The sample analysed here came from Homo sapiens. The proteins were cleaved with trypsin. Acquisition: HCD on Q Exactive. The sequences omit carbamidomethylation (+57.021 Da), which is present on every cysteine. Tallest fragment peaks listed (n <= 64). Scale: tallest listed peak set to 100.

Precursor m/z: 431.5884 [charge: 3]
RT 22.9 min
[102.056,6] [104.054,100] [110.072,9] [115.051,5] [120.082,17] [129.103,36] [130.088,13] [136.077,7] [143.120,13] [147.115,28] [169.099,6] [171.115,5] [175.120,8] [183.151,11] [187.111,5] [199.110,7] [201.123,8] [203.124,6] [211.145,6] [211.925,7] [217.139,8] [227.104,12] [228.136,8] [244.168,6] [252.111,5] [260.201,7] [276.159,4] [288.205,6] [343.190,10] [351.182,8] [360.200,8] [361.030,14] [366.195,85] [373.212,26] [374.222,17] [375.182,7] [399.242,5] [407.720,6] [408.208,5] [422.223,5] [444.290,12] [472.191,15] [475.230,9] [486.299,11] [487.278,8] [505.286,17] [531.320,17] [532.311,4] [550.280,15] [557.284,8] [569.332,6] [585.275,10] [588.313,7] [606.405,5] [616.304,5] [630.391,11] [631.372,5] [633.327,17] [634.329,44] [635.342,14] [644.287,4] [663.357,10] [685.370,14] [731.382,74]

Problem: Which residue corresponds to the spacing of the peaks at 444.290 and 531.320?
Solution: Gap 87.030: serine (S), residue mass 87.032.

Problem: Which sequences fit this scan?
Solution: NHVAAGLVSPSLK
Estimated confidence: 0.99

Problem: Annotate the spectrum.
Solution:
- 147.115: y1
- 260.201: y2
- 444.290: y4
- 531.320: y5
- 630.391: y6
- 252.111: b2
- 351.182: b3
- 422.223: b4
- 550.280: b6
- 129.103: y1-18
- 130.088: y1-17
- 373.212: b8-17^2+
- 110.072: immonium H

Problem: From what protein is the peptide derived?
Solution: Serine/arginine-rich splicing factor 11 (SRSF11, Q05519), residues 199 to 211.

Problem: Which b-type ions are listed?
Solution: b2, b3, b4 and b6.